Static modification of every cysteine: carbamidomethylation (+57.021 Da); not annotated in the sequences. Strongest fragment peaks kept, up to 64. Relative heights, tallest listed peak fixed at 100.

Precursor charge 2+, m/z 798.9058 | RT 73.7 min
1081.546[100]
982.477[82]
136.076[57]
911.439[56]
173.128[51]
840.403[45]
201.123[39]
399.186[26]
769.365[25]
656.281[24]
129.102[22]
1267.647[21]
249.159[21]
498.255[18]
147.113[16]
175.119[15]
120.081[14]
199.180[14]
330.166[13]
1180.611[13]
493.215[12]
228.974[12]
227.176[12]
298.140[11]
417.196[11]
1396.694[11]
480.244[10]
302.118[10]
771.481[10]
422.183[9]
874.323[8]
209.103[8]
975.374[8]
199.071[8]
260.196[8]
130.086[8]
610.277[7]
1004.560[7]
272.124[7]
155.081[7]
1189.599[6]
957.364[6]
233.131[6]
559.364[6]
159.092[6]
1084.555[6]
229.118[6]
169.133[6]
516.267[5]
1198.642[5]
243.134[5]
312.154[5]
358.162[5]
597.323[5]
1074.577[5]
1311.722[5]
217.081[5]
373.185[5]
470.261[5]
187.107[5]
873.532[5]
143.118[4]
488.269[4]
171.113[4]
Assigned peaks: 136.076 Imm-Y; 143.118 internal VA-CO; 171.113 internal VA; 173.128 a2; 175.119 y1; 187.107 internal SV; 199.071 internal ES-H2O; 201.123 b2; 217.081 internal ES; 243.134 internal IE; 312.154 b3-H2O; 330.166 b3; 399.186 b4-H2O; 417.196 b4; 422.183 y3; 488.269 a5; 493.215 y4; 498.255 b5-H2O; 516.267 b5; 597.323 b6-H2O; 656.281 y5; 769.365 y6; 840.403 y7; 911.439 y8; 982.477 y9; 1081.546 y10; 1180.611 y11; 1267.647 y12; 1396.694 y13
Leading candidate: SIESVVAAAIYASCR
Probability correct: 0.99
Modifications: only the fixed ones; Chemical formula: C68H113N19O23S; Order taken from the database: S1-I2, S13-C14

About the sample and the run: The proteins were cleaved with trypsin. Instrument = Orbitrap Exploris 480; fragmentation = HCD.